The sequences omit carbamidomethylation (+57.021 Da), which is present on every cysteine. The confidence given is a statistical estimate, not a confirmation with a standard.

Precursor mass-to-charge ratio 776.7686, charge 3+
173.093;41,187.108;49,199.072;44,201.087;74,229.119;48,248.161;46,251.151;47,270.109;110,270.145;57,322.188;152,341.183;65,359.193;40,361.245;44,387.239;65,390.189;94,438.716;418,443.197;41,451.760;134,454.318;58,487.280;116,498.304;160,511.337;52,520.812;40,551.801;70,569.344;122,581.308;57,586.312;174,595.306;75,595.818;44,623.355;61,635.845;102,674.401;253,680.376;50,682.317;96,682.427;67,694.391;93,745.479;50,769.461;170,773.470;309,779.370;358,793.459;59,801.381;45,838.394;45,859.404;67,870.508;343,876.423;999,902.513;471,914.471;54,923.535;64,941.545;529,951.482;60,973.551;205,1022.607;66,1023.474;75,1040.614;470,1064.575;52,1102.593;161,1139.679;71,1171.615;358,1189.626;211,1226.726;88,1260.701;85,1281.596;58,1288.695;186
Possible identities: {"RLAIGYVEAESVVATSLAHLTK": "99%"}
Elemental formula: C104H174N28O32 | Calculated monoisotopic mass: 2327.2849 Da | Error: -0.4 ppm | Matched intensity: 63% | Bond coverage: 17 of 21 | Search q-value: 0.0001 | Observed mass: 2327.284 Da
Peak annotations:
248.161 → y2
361.245 → y3
498.304 → y4
569.344 → y5
682.427 → y6
769.461 → y7
870.508 → y8
941.545 → y9
1040.614 → y10
520.812 → y10^2
1139.679 → y11
1226.726 → y12
454.318 → b4
511.337 → b5
674.401 → b6
773.470 → b7
387.239 → b7^2
902.513 → b8
451.760 → b8^2
973.551 → b9
487.280 → b9^2
1102.593 → b10
551.801 → b10^2
1189.626 → b11
1288.695 → b12
694.391 → b13^2
923.535 → y9-H2O
1022.607 → y10-H2O
1171.615 → b11-H2O
586.312 → b11-H2O^2
635.845 → b12-H2O^2
745.479 → a7
1260.701 → a12
173.093 → AT internal
201.087 → EA internal
229.119 → VE internal
251.151 → HL internal
Another precursor seems to contribute: VSTAIDMTLIGNSFPPSSGEFR [z=3] - b2 187.108, y2 322.188, b4 359.193, y6 682.317, y7 779.370, y8 876.423, y12 1281.596

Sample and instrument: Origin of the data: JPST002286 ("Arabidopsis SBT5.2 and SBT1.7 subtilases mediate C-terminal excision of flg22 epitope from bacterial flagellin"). Experimental condition: organism: Arabidopsis thaliana; strain: Columbia; material: submerged culture medium; genotype: wild type; medium: B5 liquid medium with 1% sucrose; extract: Lys-C/trypsin digest. Digestion enzyme: trypsin. Peptides were fragmented with HCD and the spectra were recorded on Q Exactive.